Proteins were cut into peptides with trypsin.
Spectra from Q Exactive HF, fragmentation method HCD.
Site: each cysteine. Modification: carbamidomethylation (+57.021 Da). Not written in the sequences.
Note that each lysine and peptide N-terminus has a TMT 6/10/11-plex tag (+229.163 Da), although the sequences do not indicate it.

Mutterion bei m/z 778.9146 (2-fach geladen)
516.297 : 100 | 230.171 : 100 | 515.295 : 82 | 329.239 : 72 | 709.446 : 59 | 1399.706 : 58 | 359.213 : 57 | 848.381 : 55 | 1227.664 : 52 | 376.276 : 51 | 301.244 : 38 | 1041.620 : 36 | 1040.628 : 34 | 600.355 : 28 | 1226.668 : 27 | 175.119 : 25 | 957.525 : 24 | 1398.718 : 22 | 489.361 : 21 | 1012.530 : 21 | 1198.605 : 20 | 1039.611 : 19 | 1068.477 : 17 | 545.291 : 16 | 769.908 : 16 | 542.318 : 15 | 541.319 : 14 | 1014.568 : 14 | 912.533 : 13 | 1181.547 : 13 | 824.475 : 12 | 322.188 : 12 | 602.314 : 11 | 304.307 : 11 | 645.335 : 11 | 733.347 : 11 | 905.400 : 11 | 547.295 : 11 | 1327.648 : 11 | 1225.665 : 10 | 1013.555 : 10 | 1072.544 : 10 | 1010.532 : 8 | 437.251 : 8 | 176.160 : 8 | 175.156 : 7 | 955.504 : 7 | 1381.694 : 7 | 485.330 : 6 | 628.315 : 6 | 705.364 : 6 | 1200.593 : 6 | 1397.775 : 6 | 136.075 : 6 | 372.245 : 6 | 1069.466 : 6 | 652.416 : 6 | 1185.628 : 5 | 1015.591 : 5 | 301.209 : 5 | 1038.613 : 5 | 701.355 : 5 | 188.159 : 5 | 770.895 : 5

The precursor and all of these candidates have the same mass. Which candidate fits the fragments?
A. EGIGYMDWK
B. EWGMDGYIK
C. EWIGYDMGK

Selected: B, EWGMDGYIK. The counts of b and y ions that match are 4 for A, 16 for B and 6 for C.

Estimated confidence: 0.99
Peak identities:
* 136.075 = imm(Y)
* 230.171 = cleaved tag
* 359.213 = b1
* 376.276 = y1
* 489.361 = y2
* 545.291 = b2
* 602.314 = b3
* 652.416 = y3
* 709.446 = y4
* 733.347 = b4
* 769.908 = prec-H2O²⁺
* 824.475 = y5
* 848.381 = b5
* 905.400 = b6
* 955.504 = y6
* 1012.530 = y7
* 1068.477 = b7
* 1181.547 = b8
* 1198.605 = y8